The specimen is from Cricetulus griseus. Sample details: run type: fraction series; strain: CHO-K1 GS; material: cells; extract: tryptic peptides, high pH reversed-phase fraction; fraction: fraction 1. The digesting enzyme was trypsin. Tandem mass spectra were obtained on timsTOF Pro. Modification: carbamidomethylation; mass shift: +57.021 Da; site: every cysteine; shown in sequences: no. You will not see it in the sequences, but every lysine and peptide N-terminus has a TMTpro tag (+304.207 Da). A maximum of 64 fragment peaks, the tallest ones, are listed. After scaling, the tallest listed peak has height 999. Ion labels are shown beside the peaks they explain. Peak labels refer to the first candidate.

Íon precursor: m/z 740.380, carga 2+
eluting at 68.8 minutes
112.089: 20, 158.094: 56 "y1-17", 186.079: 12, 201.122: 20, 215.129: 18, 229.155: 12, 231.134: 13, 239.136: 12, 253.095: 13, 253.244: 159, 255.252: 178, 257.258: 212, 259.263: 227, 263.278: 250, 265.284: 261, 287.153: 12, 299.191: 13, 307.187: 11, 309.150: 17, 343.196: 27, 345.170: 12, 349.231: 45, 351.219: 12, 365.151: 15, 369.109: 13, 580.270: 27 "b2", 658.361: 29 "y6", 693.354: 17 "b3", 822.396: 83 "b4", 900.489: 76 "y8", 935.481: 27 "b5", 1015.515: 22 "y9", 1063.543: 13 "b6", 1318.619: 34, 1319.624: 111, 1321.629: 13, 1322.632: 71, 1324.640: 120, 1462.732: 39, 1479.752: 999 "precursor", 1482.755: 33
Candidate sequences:
1. CDLEIQANGR (90%)
Modified residues: only the fixed ones
Chemical formula: C54[13C]7H103N17[15N]2O21S
Calculated mass: 1478.7472 Da
Bond coverage: 6 of 9
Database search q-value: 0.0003
Organism: Cricetulus griseus
Measured neutral mass: 1478.745 Da
Order taken from the database: A7-R10